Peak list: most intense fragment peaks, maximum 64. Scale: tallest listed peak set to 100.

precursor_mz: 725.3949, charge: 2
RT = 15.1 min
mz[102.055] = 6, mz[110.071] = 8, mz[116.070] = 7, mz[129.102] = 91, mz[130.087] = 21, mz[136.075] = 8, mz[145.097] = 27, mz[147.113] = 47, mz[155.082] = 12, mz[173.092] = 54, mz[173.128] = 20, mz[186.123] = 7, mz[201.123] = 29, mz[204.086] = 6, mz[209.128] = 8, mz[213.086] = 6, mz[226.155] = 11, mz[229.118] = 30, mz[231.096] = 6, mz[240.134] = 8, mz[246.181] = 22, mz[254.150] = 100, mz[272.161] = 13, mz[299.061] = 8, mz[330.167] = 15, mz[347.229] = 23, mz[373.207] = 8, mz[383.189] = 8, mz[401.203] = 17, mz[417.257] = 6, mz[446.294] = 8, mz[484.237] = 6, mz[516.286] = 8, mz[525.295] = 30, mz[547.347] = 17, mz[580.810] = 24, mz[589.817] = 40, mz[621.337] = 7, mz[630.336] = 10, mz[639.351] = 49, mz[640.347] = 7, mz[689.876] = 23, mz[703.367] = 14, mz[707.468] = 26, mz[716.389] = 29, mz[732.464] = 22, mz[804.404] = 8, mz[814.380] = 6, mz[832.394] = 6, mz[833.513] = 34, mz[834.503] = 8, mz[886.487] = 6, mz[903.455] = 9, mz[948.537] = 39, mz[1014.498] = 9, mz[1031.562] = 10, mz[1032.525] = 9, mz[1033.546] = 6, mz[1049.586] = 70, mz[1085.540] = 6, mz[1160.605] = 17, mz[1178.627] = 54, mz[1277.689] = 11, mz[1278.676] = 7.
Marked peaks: 147.113 y1 +K | 246.181 y2 +V | 347.229 y3 +T | 446.294 y4 +V | 547.347 y5 +T | 732.464 y7 +GK | 833.513 y8 +T | 417.257 y8²⁺ | 948.537 y9 +D | 1049.586 y10 +T | 525.295 y10²⁺ | 1178.627 y11 +E | 589.817 y11²⁺ | 1277.689 y12 +V | 639.351 y12²⁺ | 689.876 y13²⁺ +T | 173.092 b2 +AT | 272.161 b3 +V | 401.203 b4 +E | 129.102 y1-H2O | 130.087 y1-NH3 | 516.286 y10-H2O²⁺ | 580.810 y11-H2O²⁺ | 155.082 b2-H2O | 254.150 b3-H2O | 383.189 b4-H2O | 484.237 b5-H2O | 1085.540 b11-H2O | 145.097 a2 | 373.207 a4 | 716.389 parent-H2O²⁺ | 173.128 int(TV-CO) | 186.123 int(GK) | 201.123 int(TV) | 213.086 int(ET-H2O) | 229.118 int(VE) | 231.096 int(ET) | 330.167 int(TVE) | 102.055 E immonium
Peptide call: ATVETDTGKTVTVK - confident, 99%
Modifications: none; Formula: C61H108N16O24; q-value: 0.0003; Observed mass: 1448.775 Da

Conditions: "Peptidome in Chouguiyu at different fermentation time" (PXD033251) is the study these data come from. Sampled organism(s): Siniperca chuatsi. The study profiles the peptidome of Chouguiyu, a traditional fermented mandarin fish, after 0, 4 and 8 days of fermentation, with three samples per time point. It aims to identify ACE inhibitory peptides, their precursor proteins, and the microbes whose proteases may form them. Sample conditions: material: fermented fish (Chouguiyu); treatment: spontaneous fermentation; time: 8 days fermentation; extract: peptide extract (0.01 M HCl, ethanol deproteinised). Was there a digestion step? No, the peptides were measured without protease treatment. Mass spectrometer: Q Exactive HF. Fragmentation method: HCD.